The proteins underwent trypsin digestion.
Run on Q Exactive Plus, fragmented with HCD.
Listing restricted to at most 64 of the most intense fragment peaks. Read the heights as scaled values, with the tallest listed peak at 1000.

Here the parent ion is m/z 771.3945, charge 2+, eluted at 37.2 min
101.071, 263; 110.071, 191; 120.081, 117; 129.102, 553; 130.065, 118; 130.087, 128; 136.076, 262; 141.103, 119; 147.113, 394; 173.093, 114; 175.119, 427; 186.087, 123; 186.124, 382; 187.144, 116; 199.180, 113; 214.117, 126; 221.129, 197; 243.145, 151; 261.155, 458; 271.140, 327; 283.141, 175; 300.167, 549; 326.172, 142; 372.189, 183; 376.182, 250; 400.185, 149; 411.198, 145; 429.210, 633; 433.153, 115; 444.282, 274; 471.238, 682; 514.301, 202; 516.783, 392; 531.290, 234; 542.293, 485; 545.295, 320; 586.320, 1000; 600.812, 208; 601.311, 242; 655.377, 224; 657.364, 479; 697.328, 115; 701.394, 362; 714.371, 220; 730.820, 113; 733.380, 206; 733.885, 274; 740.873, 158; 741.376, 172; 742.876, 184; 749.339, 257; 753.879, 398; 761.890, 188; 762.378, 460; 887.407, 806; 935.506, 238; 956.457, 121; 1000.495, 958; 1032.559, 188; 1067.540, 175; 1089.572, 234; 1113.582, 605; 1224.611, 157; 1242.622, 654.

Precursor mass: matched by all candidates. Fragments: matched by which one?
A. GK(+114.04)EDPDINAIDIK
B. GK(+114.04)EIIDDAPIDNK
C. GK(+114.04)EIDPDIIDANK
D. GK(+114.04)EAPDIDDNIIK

B
Tally of matched b and y ions: 6 for A, 12 for B, 9 for C and 6 for D.

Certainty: almost certain
Peak annotations: y1-H2O (129.102); y1-NH3 (130.087); y1 (147.113); y2-H2O (243.145); y2 (261.155); b2-NH3 (283.141); b2 (300.167); internal-PID (326.172); internal-K(+114.04)E (372.189); y3 (376.182); b3-H2O (411.198); b3 (429.210); a4 (514.301); b4 (542.293); y5 (586.320); b5 (655.377); y12-H2O++ (733.885); y8 (887.407); y9 (1000.495); y10 (1113.582); y11-H2O (1224.611); y11 (1242.622)